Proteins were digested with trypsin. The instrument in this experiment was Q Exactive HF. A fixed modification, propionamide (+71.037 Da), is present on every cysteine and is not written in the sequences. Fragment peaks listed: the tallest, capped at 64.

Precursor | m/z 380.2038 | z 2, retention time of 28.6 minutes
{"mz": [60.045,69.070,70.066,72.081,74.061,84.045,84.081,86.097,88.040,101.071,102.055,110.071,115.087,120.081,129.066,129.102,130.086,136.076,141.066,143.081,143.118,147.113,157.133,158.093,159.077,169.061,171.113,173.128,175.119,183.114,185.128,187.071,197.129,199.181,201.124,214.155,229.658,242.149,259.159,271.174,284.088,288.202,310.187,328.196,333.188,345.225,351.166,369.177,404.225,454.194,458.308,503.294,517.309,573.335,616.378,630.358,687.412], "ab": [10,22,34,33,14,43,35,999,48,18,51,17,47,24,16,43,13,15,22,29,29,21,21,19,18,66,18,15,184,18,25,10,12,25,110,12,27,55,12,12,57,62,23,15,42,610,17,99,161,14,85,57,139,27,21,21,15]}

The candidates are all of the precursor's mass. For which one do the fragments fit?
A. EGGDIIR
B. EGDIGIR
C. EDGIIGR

Selected: B, EGDIGIR. Ion types: b and y; matched: 5 for A, 8 for B and 5 for C.

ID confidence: 0.99
Identified fragments: 175.119 [y1], 288.202 [y2], 345.225 [y3], 458.308 [y4], 229.658 [y4++], 573.335 [y5], 630.358 [y6], 187.071 [b2], 158.093 [y1-NH3], 271.174 [y2-NH3], 328.196 [y3-NH3], 169.061 [b2-H2O], 284.088 [b3-H2O], 454.194 [b5-H2O], 102.055 [a1], 159.077 [a2], 143.118 [internal IG-CO], 171.113 [internal IG], 84.045 [immonium E-H2O], 86.097 [immonium L/I], 88.040 [immonium D]